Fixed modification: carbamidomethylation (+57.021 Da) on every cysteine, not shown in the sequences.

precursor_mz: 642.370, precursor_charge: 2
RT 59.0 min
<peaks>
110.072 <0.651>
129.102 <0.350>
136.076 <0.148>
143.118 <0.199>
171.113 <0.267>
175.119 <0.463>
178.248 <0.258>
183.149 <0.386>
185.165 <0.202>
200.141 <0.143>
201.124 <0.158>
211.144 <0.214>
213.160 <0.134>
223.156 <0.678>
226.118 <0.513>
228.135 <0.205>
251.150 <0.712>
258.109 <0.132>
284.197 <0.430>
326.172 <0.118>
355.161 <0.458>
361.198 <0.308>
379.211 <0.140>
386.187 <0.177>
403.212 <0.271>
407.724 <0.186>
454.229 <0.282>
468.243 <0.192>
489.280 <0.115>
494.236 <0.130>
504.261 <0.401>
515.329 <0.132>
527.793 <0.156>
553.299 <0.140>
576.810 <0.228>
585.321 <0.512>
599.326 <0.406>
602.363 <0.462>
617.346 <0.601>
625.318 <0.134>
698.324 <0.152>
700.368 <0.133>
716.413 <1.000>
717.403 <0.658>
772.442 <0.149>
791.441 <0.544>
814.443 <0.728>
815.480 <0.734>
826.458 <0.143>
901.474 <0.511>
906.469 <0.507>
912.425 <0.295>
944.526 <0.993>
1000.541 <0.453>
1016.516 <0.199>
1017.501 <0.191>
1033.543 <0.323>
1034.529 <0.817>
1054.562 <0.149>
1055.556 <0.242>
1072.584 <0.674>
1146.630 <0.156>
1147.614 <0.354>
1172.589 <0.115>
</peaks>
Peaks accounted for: a2 (143.118), b2 (171.113), y1 (175.119), internal LGG (228.135), b3 (284.197), internal PDL (326.172), y8(2+) (407.724), y5 (489.280), y6 (602.363), y7-NH3 (700.368), y8 (814.443), y9 (901.474), y10 (1000.541)
Candidates: {"AVIVSPDLGGVTR": 0.99}
Molecular formula: C56H98N16O18
Monoisotopic mass: 1282.7245 Da
Backbone bonds with an ion: 7 of 12
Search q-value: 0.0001
Probable second peptide in the scan: LPQEVVITPMR (2+), giving b2 (211.144), y3 (403.212), b4 (468.243), y4 (504.261), y5 (617.346), y6 (716.413), y7 (815.480), y8 (944.526), y9 (1072.584)

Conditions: The sample was taken from Moorella thermoacetica ATCC 39073. Experimental condition: strain: ATCC 39073. Protein cleavage by trypsin. Which instrument and fragmentation? Orbitrap Fusion Lumos and HCD.